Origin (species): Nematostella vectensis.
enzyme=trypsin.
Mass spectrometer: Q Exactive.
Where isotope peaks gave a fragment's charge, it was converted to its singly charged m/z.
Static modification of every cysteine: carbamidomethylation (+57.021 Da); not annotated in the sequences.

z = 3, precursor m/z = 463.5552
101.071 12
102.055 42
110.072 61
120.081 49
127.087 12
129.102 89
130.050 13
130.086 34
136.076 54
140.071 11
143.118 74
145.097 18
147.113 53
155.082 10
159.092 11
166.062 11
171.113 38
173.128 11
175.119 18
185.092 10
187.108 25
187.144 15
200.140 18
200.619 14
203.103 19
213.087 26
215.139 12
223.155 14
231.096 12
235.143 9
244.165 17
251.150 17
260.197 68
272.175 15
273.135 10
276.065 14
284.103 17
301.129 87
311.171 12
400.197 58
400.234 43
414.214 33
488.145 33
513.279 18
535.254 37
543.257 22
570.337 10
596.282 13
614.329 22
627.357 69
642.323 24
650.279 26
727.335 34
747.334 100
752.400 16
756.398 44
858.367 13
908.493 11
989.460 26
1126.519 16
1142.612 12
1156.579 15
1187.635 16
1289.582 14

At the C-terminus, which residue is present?
Lysine [K].

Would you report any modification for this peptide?
The answer is no.

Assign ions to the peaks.
102.055 (immonium E), 110.072 (immonium H), 129.102 (y1-18), 130.086 (y1-17), 136.076 (immonium Y), 147.113 (y1), 235.143 (a2), 260.197 (y2), 400.197 (b3), 414.214 (int. YHI), 488.145 (int. PDCD), 513.279 (b4), 535.254 (y4), 543.257 (int. YHIE), 614.329 (a5), 642.323 (b5), 650.279 (y5), 747.334 (y6), 858.367 (y7-18), 989.460 (y8), 1126.519 (y9), 1289.582 (y10)

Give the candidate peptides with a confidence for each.
VYHIEPDCDLK (very high)